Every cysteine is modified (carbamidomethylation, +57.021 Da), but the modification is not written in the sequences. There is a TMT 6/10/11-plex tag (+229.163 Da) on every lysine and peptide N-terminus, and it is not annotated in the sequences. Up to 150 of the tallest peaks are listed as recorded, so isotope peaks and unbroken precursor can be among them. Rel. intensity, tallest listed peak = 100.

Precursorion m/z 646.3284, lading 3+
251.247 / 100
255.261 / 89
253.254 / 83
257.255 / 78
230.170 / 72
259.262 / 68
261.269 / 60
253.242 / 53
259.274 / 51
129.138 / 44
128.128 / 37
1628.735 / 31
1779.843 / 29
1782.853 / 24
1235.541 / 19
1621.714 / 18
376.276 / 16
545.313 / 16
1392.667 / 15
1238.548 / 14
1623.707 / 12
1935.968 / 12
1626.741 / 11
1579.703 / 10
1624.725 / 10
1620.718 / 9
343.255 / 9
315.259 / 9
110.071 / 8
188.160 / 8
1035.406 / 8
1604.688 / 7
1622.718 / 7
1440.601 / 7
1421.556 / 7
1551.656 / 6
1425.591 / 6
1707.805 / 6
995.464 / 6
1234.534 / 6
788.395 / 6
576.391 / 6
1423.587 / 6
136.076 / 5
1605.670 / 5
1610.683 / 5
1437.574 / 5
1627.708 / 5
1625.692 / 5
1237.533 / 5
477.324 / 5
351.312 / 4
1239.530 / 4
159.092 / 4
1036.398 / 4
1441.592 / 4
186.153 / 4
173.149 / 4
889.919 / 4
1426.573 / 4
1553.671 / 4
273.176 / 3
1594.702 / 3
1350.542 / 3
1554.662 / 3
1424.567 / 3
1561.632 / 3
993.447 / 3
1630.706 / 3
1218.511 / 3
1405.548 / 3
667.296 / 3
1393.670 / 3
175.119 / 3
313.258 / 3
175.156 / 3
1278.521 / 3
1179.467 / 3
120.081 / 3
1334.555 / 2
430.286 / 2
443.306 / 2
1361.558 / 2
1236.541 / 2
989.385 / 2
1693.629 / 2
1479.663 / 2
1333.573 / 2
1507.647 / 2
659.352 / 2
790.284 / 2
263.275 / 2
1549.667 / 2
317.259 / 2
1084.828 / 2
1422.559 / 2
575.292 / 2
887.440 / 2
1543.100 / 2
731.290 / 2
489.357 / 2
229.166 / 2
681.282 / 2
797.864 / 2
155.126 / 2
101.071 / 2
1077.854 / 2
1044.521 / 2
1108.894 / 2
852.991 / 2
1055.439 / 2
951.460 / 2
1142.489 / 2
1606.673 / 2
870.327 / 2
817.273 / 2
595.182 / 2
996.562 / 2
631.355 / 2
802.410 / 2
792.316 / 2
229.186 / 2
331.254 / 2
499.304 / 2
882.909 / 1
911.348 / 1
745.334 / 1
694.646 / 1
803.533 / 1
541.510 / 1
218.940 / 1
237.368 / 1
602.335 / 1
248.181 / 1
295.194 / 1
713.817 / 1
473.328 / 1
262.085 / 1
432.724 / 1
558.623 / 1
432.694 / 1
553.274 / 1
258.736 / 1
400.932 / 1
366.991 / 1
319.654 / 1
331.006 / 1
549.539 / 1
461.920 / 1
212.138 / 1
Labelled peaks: {"376.276": "y_1", "477.324": "y_2", "576.391": "y_3", "887.440": "y_5", "575.292": "y_7++", "1392.667": "y_10", "1594.702": "y_12", "797.864": "y_12++", "343.255": "b_1", "430.286": "b_2", "545.313": "b_3", "602.335": "b_4", "659.352": "b_5", "788.395": "b_6", "951.460": "b_7", "745.334": "y_11-H2O++", "315.259": "a_1", "136.076": "Y immonium", "230.170": "intact tag", "128.128": "tag reporter", "129.138": "tag reporter", "1393.670": "y_10 isotope"}
Peptide: LSDGGEYVCEVTK and a sodium ion in place of a proton (+21.982 Da), position not fixed by the fragments
Confidence: low, 40%
Next best: another sequence or form (low, 60%)
Precursor neutral mass: 1935.963 Da

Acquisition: Taxonomy: Mytilus galloprovincialis. Sample conditions: material: oocytes; multiplexed conditions: seawater control, DMSO 1.5 M, ethylene glycol 1.5 M, each cryoprotectant with flash freezing or monitored slow freezing; fraction: 3. The enzyme used for digestion was trypsin. Note that the instrument was LTQ Orbitrap Elite.